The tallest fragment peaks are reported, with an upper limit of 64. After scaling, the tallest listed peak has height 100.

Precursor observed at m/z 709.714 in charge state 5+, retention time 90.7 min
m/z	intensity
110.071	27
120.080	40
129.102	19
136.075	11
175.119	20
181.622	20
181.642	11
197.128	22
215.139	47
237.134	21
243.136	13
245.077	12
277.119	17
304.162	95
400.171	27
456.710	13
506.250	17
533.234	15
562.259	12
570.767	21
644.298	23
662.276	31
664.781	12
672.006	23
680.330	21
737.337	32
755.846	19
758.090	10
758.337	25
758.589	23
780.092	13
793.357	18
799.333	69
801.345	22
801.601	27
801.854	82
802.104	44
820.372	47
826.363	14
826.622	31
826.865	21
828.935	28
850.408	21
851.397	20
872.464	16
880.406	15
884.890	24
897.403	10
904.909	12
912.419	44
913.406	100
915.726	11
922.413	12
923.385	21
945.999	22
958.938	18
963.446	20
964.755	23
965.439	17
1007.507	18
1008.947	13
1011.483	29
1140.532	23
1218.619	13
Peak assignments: 175.119 = y1 +R, 304.162 = y2 +E, 533.234 = y4 +ND, 662.276 = y5 +E, 799.333 = y6 +H, 400.171 = y6++, 912.419 = y7 +L, 456.710 = y7++, 1011.483 = y8 +V, 506.250 = y8++, 1140.532 = y9 +E, 570.767 = y9++, 644.298 = y10++ +F, 737.337 = y12++ +DA, 801.854 = y13++ +E, 851.397 = y14++ +V, 1008.947 = y17++ +EEG, 915.726 = y24+++, 964.755 = y25+++ +F, 243.136 = b2 +EL, 922.413 = b17++, 562.259 = y9-NH3++, 793.357 = y13-NH3++, 897.403 = b8-H2O, 755.846 = b14-H2O++, 820.372 = b15-H2O++, 884.890 = b16-H2O++, 913.406 = b17-H2O++, 963.446 = b18-NH3++, 215.139 = a2, 245.077 = int DE, 277.119 = int FE, 110.071 = immonium H, 120.080 = immonium F
Suggested sequence: ELVSSHFDSGRPTDEEGVEDAFEVLHENDER
Match confidence: 0.90
Mods: none
Explained intensity: 63%
Cleavages seen: 16 of 30
Neutral mass: 3543.534 Da
Order not shown by the fragments: E1-L2, V3-H6, D8-D14, E15-G17, D20-A21, N28-D29

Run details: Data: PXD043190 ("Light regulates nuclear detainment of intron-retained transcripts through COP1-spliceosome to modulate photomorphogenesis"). Sample source (organism): Arabidopsis thaliana. Sample details: genotype: DCS3 overexpression (HA tag); treatment: immunoprecipitation bait DCS3 (HA tag). Peptides were generated by digestion with trypsin. Fragmentation was carried out by HCD, with Orbitrap Fusion as the instrument.